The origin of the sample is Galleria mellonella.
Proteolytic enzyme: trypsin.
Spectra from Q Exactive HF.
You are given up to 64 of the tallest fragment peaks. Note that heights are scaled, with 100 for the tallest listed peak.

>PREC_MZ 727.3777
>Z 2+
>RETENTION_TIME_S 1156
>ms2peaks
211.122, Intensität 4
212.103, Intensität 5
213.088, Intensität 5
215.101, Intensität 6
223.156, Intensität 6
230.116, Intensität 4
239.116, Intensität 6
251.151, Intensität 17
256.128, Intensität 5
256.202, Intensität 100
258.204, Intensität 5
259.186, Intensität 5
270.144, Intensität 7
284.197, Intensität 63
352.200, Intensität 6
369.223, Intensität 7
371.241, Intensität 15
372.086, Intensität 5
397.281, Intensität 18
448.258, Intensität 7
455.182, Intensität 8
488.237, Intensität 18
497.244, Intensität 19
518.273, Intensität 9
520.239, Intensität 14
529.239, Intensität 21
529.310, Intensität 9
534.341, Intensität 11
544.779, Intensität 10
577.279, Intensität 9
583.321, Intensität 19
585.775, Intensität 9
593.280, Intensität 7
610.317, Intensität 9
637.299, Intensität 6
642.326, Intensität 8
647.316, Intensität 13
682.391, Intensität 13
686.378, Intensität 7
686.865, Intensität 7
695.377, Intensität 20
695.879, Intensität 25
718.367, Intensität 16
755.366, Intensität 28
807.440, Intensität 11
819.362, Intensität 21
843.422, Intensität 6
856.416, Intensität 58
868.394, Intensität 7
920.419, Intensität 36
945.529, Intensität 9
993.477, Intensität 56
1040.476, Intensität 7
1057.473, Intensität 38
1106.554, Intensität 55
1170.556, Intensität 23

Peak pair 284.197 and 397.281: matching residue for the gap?
The two peaks differ by 113.084; this matches leucine or isoleucine (L/I), residue mass 113.084.

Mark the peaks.
256.20 [a2], 284.20 [b2], 856.42 [y8-CH4SO], 993.48 [y9-CH4SO], 1106.55 [y10-CH4SO], 1057.47 [y9], 920.42 [y8], 755.37 [y7-CH4SO], 695.88 [precursor-CH4SO++ isotope], 1170.56 [y10], 819.36 [y7], 529.24 [y9++], 695.38 [precursor-CH4SO++], 583.32 [y5-CH4SO], 497.24 [y9-CH4SO++], 397.28 [b3], 251.15 [LH internal], 718.37 [precursor-H2O++], 371.24 [y3], 520.24 [y9-H2O++], 647.32 [y5], 807.44 [b7], 534.34 [b4], 577.28 [y10-NH3++], 518.27 [y4], 585.78 [y10++], 642.33 [y11++], 239.12 [HT internal], 352.20 [LHT internal], 223.16 [LH-CO internal]

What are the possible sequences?
(+57.02)-ILLHTGDEM(+15.99)PVR (85%); alternatively something unlisted (15%)

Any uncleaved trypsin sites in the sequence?
None.

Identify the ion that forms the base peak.
It is a2 at m/z 256.202: the first 2 residues (IL), charge 1+, minus CO.

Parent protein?
Basic juvenile hormone-suppressible protein 1 (LOC113509921, A0A6J1WF64), residues 312 to 323.

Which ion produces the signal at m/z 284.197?
It is b2 at m/z 284.197: the first 2 residues (IL), charge 1+.